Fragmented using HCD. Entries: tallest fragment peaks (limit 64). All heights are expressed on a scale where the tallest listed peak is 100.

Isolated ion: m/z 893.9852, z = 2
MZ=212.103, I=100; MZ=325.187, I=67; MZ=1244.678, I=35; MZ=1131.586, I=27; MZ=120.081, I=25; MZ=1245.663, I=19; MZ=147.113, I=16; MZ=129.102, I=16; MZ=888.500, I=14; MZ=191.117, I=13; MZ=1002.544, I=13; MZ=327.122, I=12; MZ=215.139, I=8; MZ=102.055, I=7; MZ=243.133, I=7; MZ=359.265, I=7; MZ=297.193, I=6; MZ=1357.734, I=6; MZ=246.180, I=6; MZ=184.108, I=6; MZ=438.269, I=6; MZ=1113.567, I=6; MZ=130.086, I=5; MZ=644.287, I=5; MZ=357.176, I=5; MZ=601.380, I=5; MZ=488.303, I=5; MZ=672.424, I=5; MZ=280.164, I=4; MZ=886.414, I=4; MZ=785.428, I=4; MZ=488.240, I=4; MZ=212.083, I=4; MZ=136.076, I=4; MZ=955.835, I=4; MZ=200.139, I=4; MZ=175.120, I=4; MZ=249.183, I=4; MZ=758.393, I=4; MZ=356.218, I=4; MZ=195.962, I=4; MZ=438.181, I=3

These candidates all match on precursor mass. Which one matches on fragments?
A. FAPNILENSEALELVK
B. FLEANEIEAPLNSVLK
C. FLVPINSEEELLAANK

A
In terms of matched b and y ions, the counts are 9 for A, 2 for B and 1 for C.

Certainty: 99%
Assigned peaks: 102.055 (immonium E), 120.081 (immonium F), 129.102 (y1-H2O), 130.086 (y1-NH3), 147.113 (y1), 191.117 (a2), 246.180 (y2), 325.187 (internal-PNI), 356.218 (internal-ILE), 357.176 (internal-LEN), 359.265 (y3), 438.269 (internal-PNIL), 488.303 (y4), 672.424 (y6), 888.500 (y8), 1002.544 (y9), 1113.567 (y10-H2O), 1131.586 (y10), 1244.678 (y11)